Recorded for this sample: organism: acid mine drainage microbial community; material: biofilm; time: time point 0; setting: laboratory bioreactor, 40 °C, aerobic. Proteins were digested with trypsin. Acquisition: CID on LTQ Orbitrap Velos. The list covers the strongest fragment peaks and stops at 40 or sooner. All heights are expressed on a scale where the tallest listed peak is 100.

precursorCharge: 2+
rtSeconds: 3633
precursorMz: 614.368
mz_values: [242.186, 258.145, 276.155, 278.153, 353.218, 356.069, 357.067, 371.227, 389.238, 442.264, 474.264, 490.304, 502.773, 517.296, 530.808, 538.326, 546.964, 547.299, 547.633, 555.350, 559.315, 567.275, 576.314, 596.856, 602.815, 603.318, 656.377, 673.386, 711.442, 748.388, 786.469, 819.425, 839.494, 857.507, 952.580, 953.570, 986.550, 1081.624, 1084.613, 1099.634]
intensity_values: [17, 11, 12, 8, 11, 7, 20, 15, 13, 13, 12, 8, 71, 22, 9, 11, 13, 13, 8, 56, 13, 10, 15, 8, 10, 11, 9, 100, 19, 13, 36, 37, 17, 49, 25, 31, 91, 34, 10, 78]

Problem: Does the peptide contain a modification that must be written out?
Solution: The answer is no.

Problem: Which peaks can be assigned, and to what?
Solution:
276.155	y(2) +EK
389.238	y(3) +I
517.296	y(4) +Q
673.386	y(6) +GV
786.469	y(7) +L
857.507	y(8) +A
986.550	y(9) +E
1099.634	y(10) +L
242.186	b(2) +KL
371.227	b(3) +E
442.264	b(4) +A
555.350	b(5) +L
711.442	b(7) +GV
839.494	b(8) +Q
952.580	b(9) +I
1081.624	b(10) +E
258.145	y(2)-H2O
353.218	b(3)-H2O
538.326	b(5)-NH3

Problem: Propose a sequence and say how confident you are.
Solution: KLEALGVQIEK [99%]